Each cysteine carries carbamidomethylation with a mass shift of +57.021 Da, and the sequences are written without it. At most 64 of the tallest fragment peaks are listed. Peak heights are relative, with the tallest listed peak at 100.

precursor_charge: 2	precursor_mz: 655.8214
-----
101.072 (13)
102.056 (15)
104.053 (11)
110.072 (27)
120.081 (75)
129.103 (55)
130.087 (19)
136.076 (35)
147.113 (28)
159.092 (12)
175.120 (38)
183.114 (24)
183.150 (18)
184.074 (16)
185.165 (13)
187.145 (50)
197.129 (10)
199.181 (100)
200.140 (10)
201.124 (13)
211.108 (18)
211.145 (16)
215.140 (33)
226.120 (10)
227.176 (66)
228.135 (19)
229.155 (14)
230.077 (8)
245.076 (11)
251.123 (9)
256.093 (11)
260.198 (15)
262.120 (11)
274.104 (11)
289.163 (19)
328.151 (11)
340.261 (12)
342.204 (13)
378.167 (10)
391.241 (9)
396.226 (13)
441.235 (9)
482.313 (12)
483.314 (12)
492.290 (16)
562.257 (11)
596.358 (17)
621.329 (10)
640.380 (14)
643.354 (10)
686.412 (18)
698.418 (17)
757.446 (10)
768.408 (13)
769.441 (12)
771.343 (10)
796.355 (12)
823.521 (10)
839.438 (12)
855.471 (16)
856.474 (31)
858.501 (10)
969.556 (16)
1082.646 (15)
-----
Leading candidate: LNDEAFETMLK
Match confidence: 99%
Elemental formula: C57H91N13O20S
Monoisotopic mass: 1309.6224 Da
Cleavages seen: 8 of 10
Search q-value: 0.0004
Precursor neutral mass: 1309.628 Da
Order taken from the database: L1-N2, D3-E4
Assignments: 147.113: y1, 260.198: y2, 391.241: y3, 492.290: y4, 621.329: y5, 768.408: y6, 839.438: y7, 228.135: b2, 129.103: y1-H2O, 130.087: y1-NH3, 211.108: b2-NH3, 200.140: a2, 378.167: internal-FET, 102.056: imm. E, 104.053: imm. M, 120.081: imm. F

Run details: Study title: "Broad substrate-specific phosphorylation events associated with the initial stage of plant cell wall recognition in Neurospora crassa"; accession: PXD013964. Species of origin: Neurospora crassa. Conditions of this sample: strain: FGSC 2489; genotype: wild type; medium: Vogel's salts, pre-grown on 2% sucrose; treatment: cellobiose; dose: 0.5%; time: 2 minute. Proteins were proteolysed with trypsin. MS/MS acquired on Q Exactive.